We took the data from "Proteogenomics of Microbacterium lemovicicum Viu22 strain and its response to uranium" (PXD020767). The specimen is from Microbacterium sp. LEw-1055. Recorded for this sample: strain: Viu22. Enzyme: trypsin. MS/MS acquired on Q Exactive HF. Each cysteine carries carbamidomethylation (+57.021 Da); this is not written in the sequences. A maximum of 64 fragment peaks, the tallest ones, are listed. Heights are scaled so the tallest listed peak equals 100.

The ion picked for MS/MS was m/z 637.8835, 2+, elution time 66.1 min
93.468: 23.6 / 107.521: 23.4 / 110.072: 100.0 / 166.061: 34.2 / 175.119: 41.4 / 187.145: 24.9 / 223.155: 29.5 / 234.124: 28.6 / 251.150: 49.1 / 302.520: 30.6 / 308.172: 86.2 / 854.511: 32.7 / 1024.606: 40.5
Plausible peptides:
  LHGIAELPGVLR (0.90)
Elemental formula: C58H99N17O15; Explained intensity: 70%; Order taken from the database: L1-H2, A5-L11
Peak labels: 110.07 = immonium H | 308.17 = b(3)+ | 251.15 = b(2)+ | 175.12 = y(1)+ | 1024.61 = y(10)+ | 854.51 = y(8)+ | 223.16 = a(2)+